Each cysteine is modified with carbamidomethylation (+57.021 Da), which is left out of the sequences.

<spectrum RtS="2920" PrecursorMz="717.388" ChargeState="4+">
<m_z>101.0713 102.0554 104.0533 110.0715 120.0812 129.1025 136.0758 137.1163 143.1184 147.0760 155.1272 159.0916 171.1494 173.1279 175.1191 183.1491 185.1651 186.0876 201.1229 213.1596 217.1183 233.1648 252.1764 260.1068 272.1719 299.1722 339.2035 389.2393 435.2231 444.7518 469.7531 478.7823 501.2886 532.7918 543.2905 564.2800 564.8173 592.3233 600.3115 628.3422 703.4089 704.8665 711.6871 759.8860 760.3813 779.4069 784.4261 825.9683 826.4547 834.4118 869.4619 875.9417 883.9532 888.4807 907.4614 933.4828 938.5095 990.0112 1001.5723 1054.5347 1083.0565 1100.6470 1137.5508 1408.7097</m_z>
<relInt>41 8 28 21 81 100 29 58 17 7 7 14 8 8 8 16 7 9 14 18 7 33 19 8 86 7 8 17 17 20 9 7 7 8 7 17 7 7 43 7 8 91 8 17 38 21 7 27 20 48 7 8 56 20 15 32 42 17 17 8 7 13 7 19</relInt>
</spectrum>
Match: FLKVSQGQLVVMQPEKFQSKYEPR [almost certain]
Modifications: none; Chemical formula: C131H208N34O36S; Matched intensity: 60%; Precursor neutral mass: 2865.523 Da; Order taken from the database: F1-L2, K3-Q6, G7-Q8, M12-Q13, P14-K16, S19-K20, Y21-E22
Ion assignments: 175.1191 (y1); 272.1719 (y2); 564.2800 (y4); 779.4069 (y6); 907.4614 (y7); 1054.5347 (y8); 1408.7097 (y11); 704.8665 (y11++); 834.4118 (y13++); 883.9532 (y14++); 933.4828 (y15++); 990.0112 (y16++); 869.4619 (y22+++); 703.4089 (b6); 888.4807 (b8); 444.7518 (b8++); 1001.5723 (b9); 501.2886 (b9++); 1100.6470 (b10); 759.8860 (y12-H2O++); 760.3813 (y12-NH3++); 233.1648 (a2); 185.1651 (internal LV-CO); 186.0876 (internal QG); 213.1596 (internal LV); 260.1068 (internal MQ); 299.1722 (internal GQL); 101.0713 (immonium Q); 102.0554 (immonium E); 104.0533 (immonium M); 120.0812 (immonium F); 136.0758 (immonium Y)

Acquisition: This one is from Homo sapiens. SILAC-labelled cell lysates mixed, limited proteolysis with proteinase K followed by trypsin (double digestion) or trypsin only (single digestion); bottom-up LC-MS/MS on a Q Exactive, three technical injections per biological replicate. Recorded for this sample: strain: MCF-7; material: cell lysate; method: SILAC, Q Exactive; silac pair: MCF-7 vs MCF-7 control. Enzyme used for proteolysis: trypsin. Method used for fragmentation: HCD.